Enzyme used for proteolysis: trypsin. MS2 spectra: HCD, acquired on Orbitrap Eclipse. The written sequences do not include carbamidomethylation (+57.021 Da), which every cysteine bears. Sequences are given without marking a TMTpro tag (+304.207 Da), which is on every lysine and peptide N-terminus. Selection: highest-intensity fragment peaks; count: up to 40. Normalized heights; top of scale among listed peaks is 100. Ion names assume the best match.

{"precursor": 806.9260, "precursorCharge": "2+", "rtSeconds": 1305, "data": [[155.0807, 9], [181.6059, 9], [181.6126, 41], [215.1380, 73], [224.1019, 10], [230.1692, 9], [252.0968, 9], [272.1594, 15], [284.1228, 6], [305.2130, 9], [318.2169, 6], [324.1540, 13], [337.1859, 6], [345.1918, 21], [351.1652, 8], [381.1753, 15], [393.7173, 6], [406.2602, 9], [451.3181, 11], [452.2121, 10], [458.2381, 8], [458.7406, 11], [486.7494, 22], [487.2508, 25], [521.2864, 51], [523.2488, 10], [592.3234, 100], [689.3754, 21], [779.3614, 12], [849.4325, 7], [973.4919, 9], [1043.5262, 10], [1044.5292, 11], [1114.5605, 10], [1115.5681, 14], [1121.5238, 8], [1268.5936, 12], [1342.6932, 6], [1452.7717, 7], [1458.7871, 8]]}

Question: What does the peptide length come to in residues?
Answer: 14 residues long.

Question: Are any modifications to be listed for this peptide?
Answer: No, there is none to report.

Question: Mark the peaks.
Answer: y2 +PV at 215.1380 | y3 +G at 272.1594 | b1 +T at 406.2602 | b2 +D at 521.2864 | b3 +A at 592.3234 | b4 +P at 689.3754 | b8 at 1043.5262 | b9 +A at 1114.5605 | int GP at 155.0807 | int DAP at 284.1228 | int PPE at 324.1540 | int DAPP at 381.1753 | int PPEGA at 452.2121 | int PPEGAA at 523.2488 | cleaved tag at 305.2130 | b8 isotope at 1044.5292 | b9 isotope at 1115.5681

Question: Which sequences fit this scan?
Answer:
1. TDAPPEGAALNGPV - 0.99

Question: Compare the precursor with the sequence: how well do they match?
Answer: -3.4 ppm, based on a calculated m/z of 806.9287.

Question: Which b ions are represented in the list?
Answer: b1, b2, b3, b4, b8 and b9.

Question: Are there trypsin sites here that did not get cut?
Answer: Zero missed sites.

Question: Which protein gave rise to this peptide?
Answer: Serine/threonine-protein phosphatase 6 regulatory subunit 2 (PPP6R2, O75170), residues 953 to 966.